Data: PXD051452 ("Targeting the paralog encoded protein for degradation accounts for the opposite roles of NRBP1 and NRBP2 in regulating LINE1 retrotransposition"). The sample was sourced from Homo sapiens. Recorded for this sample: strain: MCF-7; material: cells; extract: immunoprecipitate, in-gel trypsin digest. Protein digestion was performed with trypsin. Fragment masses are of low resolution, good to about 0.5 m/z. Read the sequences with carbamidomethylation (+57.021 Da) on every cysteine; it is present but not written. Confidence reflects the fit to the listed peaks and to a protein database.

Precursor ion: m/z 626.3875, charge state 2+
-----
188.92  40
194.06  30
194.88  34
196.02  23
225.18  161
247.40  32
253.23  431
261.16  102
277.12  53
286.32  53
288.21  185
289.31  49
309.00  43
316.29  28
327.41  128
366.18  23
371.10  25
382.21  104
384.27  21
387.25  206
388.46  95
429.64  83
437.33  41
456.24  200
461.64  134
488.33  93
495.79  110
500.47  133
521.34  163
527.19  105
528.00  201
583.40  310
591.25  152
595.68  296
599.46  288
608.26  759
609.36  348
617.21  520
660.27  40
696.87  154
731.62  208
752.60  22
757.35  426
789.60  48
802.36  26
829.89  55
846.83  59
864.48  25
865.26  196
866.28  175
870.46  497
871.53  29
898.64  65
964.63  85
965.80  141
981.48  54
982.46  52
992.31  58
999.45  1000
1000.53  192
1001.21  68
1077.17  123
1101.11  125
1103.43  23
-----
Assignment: [Delta:H(2)C(2)]-LLELQELVLR
Assignment confidence: 0.65
Could also be: something unlisted [0.35]
Interpreted peaks:
288.21: y(2)
387.25: y(3)
757.35: y(6)
870.46: y(7)
999.45: y(8)
253.23: b(2)
382.21: b(3)
865.26: b(7)
964.63: b(8)
981.48: y(8)-H2O
225.18: a(2)
500.47: y(4) or y(8)^2+
617.21: parent-H2O^2+
871.53: y(7) 13C
1000.53: y(8) 13C